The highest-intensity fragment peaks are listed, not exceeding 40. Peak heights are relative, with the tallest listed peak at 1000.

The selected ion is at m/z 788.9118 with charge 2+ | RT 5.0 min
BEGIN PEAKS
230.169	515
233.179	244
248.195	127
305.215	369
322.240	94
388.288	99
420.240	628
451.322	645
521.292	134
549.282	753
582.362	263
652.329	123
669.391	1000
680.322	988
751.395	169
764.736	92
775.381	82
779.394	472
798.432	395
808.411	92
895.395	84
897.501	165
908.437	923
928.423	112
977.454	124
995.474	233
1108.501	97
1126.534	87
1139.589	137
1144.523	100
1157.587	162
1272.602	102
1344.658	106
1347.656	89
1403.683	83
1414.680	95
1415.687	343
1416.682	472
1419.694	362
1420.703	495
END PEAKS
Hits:
1) (+304.21)-DEMVESMK(+304.21), 99%
Mods: a TMTpro tag on the N-terminus and a TMTpro tag on K8; Theoretical neutral mass: 1575.8134 Da; Precursor error: -2.7 ppm; Backbone bonds with an ion: 7 of 7; Species: Homo sapiens
Fragment matches: y3 669.391, b3 680.322, b5 908.437, b2 549.282, y1 451.322, b1 420.240, b4 779.394, y4 798.432, intact tag 305.215, y2 582.362, b6 995.474, a4 751.395, y5 897.501, y7 1157.587, y7-H2O 1139.589, a2 521.292, b6-H2O 977.454, a3 652.329, b7-H2O 1108.501

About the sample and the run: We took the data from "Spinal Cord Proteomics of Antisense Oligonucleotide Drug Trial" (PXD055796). Species of origin: Homo sapiens. The proteins were cleaved with trypsin. Acquired on Orbitrap Astral with HCD.